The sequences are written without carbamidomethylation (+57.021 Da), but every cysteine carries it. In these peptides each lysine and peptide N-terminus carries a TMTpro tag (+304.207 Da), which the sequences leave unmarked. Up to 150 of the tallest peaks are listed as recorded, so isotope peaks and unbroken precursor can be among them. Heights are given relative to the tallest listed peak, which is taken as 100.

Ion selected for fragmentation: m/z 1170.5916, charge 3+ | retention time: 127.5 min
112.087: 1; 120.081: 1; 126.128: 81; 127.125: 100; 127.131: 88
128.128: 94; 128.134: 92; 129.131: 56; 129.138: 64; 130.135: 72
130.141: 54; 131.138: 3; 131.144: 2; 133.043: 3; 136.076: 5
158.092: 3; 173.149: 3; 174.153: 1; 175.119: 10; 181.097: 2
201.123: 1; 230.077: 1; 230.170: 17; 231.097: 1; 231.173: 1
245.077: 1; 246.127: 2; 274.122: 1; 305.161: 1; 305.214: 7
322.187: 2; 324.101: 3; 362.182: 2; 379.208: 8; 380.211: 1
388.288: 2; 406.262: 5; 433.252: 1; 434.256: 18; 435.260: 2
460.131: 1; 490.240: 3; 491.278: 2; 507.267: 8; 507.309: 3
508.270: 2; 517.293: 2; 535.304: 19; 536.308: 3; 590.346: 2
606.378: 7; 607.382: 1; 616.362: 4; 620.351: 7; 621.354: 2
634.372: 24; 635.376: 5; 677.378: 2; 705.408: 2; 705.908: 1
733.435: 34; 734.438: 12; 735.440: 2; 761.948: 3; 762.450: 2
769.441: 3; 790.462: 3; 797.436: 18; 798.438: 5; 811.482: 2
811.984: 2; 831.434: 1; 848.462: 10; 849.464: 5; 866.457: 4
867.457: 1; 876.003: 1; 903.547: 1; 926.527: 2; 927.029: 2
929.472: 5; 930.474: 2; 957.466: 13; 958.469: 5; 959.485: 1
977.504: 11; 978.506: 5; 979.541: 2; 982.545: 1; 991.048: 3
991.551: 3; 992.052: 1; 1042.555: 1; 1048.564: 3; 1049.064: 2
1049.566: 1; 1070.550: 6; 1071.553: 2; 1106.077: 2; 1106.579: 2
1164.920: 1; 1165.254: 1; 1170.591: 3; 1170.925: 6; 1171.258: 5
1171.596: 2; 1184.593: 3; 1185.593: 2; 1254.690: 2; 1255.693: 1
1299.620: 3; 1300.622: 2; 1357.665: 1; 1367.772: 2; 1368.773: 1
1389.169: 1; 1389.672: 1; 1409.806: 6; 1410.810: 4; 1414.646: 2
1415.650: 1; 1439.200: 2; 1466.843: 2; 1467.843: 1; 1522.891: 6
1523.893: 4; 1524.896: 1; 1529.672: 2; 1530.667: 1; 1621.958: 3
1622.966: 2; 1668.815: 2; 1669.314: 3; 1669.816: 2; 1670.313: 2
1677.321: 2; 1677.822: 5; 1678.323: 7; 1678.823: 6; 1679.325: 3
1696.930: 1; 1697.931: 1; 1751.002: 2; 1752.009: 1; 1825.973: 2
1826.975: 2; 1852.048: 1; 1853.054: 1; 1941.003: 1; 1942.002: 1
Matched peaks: 127.125 is reporter | 128.128 is reporter | 128.134 is reporter | 127.131 is reporter | 126.128 is reporter | 130.135 is reporter | 129.138 is reporter | 129.131 is reporter | 130.141 is reporter | 733.435 is y6+ | 634.372 is b3+ | 535.304 is b2+ | 434.256 is b1+ | 797.436 is b4+ | 957.466 is b5+ | 734.438 is y6+ iso1 | 977.504 is y8+ | 175.119 is y1+ | 848.462 is y7+ | 507.267 is y4+ | 379.208 is y3+ | 620.351 is y5+ | 305.214 is intact tag | 606.378 is a3+ | 1409.806 is y9+ | 1170.925 is precursor+++ iso1 | 1522.891 is y10+ | 1070.550 is b6+ | 136.076 is Imm-Y | 798.438 is b4+ iso1 | 635.376 is b3+ iso1 | 1171.258 is precursor+++ iso2 | 958.469 is b5+ iso1 | 406.262 is a1+ | 978.506 is y8+ iso1 | 849.464 is y7+ iso1 | 929.472 is a5+ | 616.362 is b3-H2O+ | 1410.810 is y9+ iso1 | 1523.893 is y10+ iso1 | 133.043 is Imm-C(cam) | 131.138 is reporter | 769.441 is a4+ | 1170.591 is precursor+++ | 991.551 is y14++ iso1 | 1299.620 is b8+ | 1184.593 is b7+ | 991.048 is y14++ | 1621.958 is y11+ | 490.240 is y4-NH3+ | 536.308 is b2+ iso1 | 507.309 is a2+ | 1048.564 is y15++ | 761.948 is y10++ | 324.101 is int YC | 158.092 is y1-NH3+ | 790.462 is int LKED | 1049.064 is y15++ iso1 | 811.984 is y11++ iso1 | 811.482 is y11++ | 435.260 is b1+ iso1 | 1622.966 is y11+ iso1 | 517.293 is b2-H2O+ | 1071.553 is b6+ iso1 | 926.527 is y13++ | 1414.646 is b9+ | 1171.596 is precursor+++ iso3 | 705.408 is y9++ | 621.354 is y5+ iso1 | 927.029 is y13++ iso1 | 677.378 is int KED | 131.144 is reporter | 735.440 is y6+ iso2 | 1529.672 is b10+ | 246.127 is int CL-CO | 1106.077 is y16++ | 1106.579 is y16++ iso1 | 930.474 is a5+ iso1 | 322.187 is y2+ | 508.270 is y4+ iso1 | 1300.622 is b8+ iso1 | 1751.002 is y12+ | 362.182 is y3-NH3+ | 762.450 is y10++ iso1 | 1185.593 is b7+ iso1 | 1853.054 is y13+ iso1 | 1389.672 is b18++ iso1 | 1042.555 is a6+ | 201.123 is int TV | 607.382 is a3+ iso1 | 959.485 is y8-H2O+ | 831.434 is y7-NH3+ | 120.081 is Imm-F | 1852.048 is y13+ | 460.131 is int NDDD | 305.161 is y2-NH3+ | 1524.896 is y10+ iso2 | 705.908 is y9++ iso1 | 1389.169 is b18++ | 1752.009 is y12+ iso1 | 274.122 is int CL | 112.087 is Imm-R-NH3 | 1530.667 is b10+ iso1 | 1415.650 is b9+ iso1 | 876.003 is y12++ | 1049.566 is y15++ iso2 | 245.077 is int DE | 380.211 is y3+ iso1 | 231.097 is int ET | 230.077 is int ND | 992.052 is y14++ iso2
Rank 1: ETVYCLNDDDETEVLKEDIIQGFR
Estimated confidence: confident, 99%
Lower-ranked matches: none
Formula: C140[13C]14H243N33[15N]4O53S
Precursor error: +0.0 ppm
Bonds covered: 23 of 23
Protein match: X-ray repair cross-complementing protein 5 (XRCC5, P13010)
Taxon: Homo sapiens
Neutral mass: 3508.753 Da
Order not shown by the fragments: none

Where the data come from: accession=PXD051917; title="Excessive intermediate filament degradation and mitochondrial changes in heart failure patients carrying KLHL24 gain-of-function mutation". The sample was prepared from Homo sapiens. The proteins had been digested by trypsin. Peptides were fragmented with HCD and the spectra were recorded on Orbitrap Exploris 480.